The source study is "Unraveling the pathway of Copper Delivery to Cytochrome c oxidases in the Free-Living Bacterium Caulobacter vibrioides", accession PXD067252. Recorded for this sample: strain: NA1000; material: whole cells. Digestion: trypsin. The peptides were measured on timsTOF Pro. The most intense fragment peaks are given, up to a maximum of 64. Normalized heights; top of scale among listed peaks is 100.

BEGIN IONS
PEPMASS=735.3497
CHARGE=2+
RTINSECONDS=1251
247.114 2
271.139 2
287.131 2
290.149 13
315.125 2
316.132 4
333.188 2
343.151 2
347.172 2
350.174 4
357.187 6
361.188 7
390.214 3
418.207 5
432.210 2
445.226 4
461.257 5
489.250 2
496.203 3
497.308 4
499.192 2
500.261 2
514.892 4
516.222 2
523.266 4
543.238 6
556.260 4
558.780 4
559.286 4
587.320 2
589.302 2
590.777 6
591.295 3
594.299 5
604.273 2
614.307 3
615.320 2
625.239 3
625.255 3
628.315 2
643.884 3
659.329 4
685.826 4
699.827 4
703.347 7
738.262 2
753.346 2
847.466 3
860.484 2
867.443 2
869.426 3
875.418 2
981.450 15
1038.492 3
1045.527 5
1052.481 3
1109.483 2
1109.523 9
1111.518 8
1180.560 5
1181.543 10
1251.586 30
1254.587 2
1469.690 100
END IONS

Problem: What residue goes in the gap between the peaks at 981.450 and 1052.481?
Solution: A difference of 71.031 is observed; it matches alanine (A), residue mass 71.037.

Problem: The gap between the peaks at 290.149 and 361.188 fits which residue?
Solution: The gap amounts to 71.039; the matching residue is alanine (A) at residue mass 71.037.

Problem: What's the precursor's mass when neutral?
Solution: First m/z − 1.00728, then × 2: 1468.685 Da.

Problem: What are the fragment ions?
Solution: y4 (496.203); y5 (625.255); y6 (753.346); y8 (981.450); y9 (1052.481); y10 (1109.523); y11 (1180.560); y11^2+ (590.777); y12 (1251.586); y13^2+ (699.827); b3 (290.149); b4 (361.188); b5 (418.207); b6 (489.250); b7 (604.273); y4-CH4SO (432.210); y11-CH4SO^2+ (558.780); a5 (390.214); prec-CH4SO^2+ (703.347); prec (1469.690); int(AAGA) (271.139); int(FAAG) (347.172); y11-CH4SO^2+ 13C (559.286)

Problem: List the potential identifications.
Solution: AFAAGADIKEM(ox)SDK
Reliability: 0.99

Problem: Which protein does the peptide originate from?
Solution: enoyl-CoA hydratase (CCNA_00006, A0A0H3C490), residues 64 to 77.